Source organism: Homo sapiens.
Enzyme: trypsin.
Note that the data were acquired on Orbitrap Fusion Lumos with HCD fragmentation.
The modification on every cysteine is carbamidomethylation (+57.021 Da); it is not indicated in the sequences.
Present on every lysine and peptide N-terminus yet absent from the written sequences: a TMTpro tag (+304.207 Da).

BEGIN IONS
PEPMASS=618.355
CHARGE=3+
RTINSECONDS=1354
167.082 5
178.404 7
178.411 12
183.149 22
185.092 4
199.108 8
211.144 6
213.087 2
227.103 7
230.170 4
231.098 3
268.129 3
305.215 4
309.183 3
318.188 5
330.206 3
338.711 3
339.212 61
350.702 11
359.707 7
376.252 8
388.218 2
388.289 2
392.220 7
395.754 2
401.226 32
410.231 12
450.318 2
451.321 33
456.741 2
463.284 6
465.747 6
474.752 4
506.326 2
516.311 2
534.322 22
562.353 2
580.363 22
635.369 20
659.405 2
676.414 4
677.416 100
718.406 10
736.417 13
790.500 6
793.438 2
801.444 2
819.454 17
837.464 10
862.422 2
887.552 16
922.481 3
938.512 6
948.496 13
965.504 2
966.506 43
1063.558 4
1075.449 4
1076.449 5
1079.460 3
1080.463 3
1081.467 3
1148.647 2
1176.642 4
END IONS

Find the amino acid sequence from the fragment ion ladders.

The precursor appears at m/z 618.355 with charge 3+; its neutral mass is 1852.043 Da.

Take water plus a proton (19.018) as the start and read the y series from the C-terminus:
y1 451.321: +432.303 = K(+304.21)
y2 580.363: +129.042 = E
y3 677.416: +97.053 = P
y4 790.500: +113.084 = L/I
y5 887.552: +97.052 = P
From the last y ion up to MH+: 965.50 = residues left unassigned

b ladder from the N-terminus, baseline proton = 1.007:
b1 376.252: +375.245 = A with the terminal +304.21
b2 463.284: +87.032 = S
b3 534.322: +71.038 = A
b4 635.369: +101.047 = T
b5 736.417: +101.048 = T
b6 837.464: +101.047 = T
b7 966.506: +129.042 = E
b8 1063.558: +97.052 = P
b9 1176.642: +113.084 = L/I
Delta (MH+ - H2O - last b): 658.40 = residues left unassigned

Matched to ASATTTEPLPEK, 1852.044 Da calc. Caveat: nothing in these steps tells L from I.

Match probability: 99%
Peak identities: 451.321 (y1) | 580.363 (y2) | 677.416 (y3) | 339.212 (y3^2) | 790.500 (y4) | 395.754 (y4^2) | 887.552 (y5) | 376.252 (b1) | 463.284 (b2) | 534.322 (b3) | 635.369 (b4) | 736.417 (b5) | 837.464 (b6) | 966.506 (b7) | 1063.558 (b8) | 1176.642 (b9) | 562.353 (y2-H2O) | 659.405 (y3-H2O) | 330.206 (y3-H2O^2) | 516.311 (b3-H2O) | 718.406 (b5-H2O) | 819.454 (b6-H2O) | 948.496 (b7-H2O) | 506.326 (a3) | 938.512 (a7) | 1148.647 (a9) | 183.149 (int PL-CO) | 199.108 (int EP-CO) | 211.144 (int PL) | 213.087 (int TE-H2O) | 227.103 (int EP) | 231.098 (int TE) | 305.215 (cleaved tag)